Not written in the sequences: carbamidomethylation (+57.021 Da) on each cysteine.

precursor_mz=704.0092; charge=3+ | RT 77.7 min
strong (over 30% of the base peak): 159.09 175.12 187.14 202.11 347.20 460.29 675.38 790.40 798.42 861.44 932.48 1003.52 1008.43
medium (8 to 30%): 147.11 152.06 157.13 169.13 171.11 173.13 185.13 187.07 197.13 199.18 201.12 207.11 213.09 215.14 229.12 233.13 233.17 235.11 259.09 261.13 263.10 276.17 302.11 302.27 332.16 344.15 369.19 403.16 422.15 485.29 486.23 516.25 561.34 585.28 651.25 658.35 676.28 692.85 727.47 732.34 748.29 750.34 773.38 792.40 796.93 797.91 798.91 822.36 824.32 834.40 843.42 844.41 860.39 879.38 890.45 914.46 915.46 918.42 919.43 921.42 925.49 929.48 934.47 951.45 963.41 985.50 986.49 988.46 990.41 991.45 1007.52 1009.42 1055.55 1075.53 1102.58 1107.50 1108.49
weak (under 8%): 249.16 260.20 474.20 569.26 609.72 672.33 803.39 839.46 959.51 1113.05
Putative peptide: LAWDTYEEVAAADNTIATR
Match confidence: almost certain
Next best: none
Modifications: none; Molecular formula: C92H140N24O33; Mass error: +2.0 ppm; Matched intensity: 61%; From protein: Uncharacterized protein (Esi_0123_0068, D7FIT2); Protein's organism: Ectocarpus siliculosus; Measured neutral mass: 2109.006 Da; Order not fixed by the main ion series: L1-A2, W3-D4, T5-Y6
Annotation:
mz,ion
157.13,a2
159.09,imm. W
171.11,internal VA
175.12,y1
185.13,b2
187.07,internal AD
187.14,internal TI-28
197.13,internal TI-18
201.12,internal EV-28
215.14,internal TI
229.12,internal EV
259.09,internal EE
276.17,y2
302.11,internal WD
347.20,y3
403.16,internal WDT
422.15,internal YEE
460.29,y4
474.20,internal AWDT
486.23,b4
561.34,y5
569.26,b5-18
658.35,y6-17
672.33,y13-17^2+
675.38,y6
732.34,b6-18
750.34,b6
773.38,y7-17
790.40,y7
844.41,y8-17
861.44,y8
879.38,b7
914.46,y9-18
915.46,y9-17
932.48,y9
985.50,y10-18
986.49,y10-17
990.41,b8-18
1003.52,y10
1008.43,b8
1102.58,y11
1107.50,b9
1108.49,b9 M+1

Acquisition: This one is from Ectocarpus siliculosus. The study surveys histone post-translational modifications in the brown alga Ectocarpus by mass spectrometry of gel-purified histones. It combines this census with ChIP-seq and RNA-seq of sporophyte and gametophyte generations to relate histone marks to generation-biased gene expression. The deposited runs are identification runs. Experimental condition: strain: Ec32; material: histones from isolated nuclei; extract: acid-extracted histones, SDS-PAGE gel band, protease digest. Proteolysis: trypsin. Acquired on Q Exactive HF-X with HCD.